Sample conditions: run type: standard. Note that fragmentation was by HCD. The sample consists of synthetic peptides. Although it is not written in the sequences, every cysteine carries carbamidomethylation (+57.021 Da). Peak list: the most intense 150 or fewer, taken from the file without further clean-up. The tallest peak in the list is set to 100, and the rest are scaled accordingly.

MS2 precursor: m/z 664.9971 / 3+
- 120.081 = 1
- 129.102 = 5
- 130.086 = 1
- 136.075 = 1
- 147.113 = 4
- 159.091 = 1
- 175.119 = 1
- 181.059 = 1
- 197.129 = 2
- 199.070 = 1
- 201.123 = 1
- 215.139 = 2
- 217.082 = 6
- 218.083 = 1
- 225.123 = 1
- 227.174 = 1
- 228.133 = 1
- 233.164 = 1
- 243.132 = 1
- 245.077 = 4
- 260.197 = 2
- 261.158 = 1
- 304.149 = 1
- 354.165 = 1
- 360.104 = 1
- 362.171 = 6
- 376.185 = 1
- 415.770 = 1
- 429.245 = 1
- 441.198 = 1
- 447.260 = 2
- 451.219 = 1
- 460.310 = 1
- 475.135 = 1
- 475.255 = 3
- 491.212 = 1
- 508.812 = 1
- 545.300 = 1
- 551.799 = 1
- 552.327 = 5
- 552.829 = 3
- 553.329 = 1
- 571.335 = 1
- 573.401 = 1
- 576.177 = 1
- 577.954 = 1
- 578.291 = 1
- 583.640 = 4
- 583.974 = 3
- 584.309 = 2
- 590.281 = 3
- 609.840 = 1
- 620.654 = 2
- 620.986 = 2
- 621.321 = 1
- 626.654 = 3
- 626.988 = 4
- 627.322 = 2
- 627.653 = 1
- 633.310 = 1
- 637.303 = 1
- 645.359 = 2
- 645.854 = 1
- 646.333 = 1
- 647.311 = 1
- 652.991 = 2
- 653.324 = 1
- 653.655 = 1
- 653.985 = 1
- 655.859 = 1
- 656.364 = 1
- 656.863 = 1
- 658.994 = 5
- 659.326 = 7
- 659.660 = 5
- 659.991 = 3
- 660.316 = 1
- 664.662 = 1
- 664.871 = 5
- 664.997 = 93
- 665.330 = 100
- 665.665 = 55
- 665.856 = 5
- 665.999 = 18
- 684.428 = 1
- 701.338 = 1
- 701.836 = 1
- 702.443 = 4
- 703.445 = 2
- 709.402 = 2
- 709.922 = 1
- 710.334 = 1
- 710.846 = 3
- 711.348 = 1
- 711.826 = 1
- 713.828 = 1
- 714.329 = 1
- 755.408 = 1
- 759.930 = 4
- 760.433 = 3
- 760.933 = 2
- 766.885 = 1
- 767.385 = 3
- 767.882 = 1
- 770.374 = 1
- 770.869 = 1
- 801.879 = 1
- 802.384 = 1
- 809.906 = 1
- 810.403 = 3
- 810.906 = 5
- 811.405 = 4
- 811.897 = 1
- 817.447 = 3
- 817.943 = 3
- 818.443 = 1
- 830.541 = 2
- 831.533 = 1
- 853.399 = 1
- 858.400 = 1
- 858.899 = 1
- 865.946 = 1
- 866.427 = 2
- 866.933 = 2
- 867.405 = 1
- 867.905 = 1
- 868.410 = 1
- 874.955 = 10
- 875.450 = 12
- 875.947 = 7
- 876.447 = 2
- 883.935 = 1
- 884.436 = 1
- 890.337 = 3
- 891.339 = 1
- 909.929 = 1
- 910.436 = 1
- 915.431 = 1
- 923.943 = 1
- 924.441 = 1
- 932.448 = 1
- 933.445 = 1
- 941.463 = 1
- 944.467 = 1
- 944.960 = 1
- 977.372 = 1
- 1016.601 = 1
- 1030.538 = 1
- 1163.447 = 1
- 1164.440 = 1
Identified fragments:
147.113: y1
260.197: y2
460.310: y4
573.401: y5
702.443: y6
830.541: y7
415.770: y7++
1016.601: y8
508.812: y8++
552.327: y9++
609.840: y10++
645.359: y11++
709.402: y12++
759.930: y13++
817.447: y14++
545.300: y14+++
874.955: y15++
583.640: y15+++
626.654: y16+++
245.077: b2
360.104: b3
475.135: b4
576.177: b5
890.337: b8
977.372: b9
1163.447: b10
867.405: b15++
923.943: b16++
129.102: y1-H2O
130.086: y1-NH3
684.428: y6-H2O
865.946: y15-H2O++
858.400: b15-H2O++
915.431: b16-NH3++
217.082: a2
658.994: prec-H2O+++
659.326: prec-NH3+++
664.997: prec+++
201.123: int LS
215.139: int EL-CO
225.123: int EL-H2O
227.174: int LL
243.132: int EL
159.091: imm W
218.083: a2 iso1
552.829: y9++ iso1
553.329: y9++ iso2
583.974: y15+++ iso1
584.309: y15+++ iso2
626.988: y16+++ iso1
627.322: y16+++ iso2
627.653: y16+++ iso3
659.660: prec-NH3+++ iso1
659.991: prec-NH3+++ iso2
665.330: prec+++ iso1
665.665: prec+++ iso2
665.999: prec+++ iso3
703.445: y6 iso1
760.433: y13++ iso1
760.933: y13++ iso2
817.943: y14++ iso1
818.443: y14++ iso2
858.899: b15-H2O++ iso1
867.905: b15++ iso1
868.410: b15++ iso2
875.450: y15++ iso1
875.947: y15++ iso2
876.447: y15++ iso3
891.339: b8 iso1
924.441: b16++ iso1
Ranked matches: {"DEDDTKADSWKELSLLK": "99%"}
Modifications: none
Theoretical neutral mass: 1991.9688 Da
Precursor mass error: +0.4 ppm
Bonds covered: 15 of 16
Neutral mass: 1991.969 Da
Order not fixed by the main ion series: S14-L15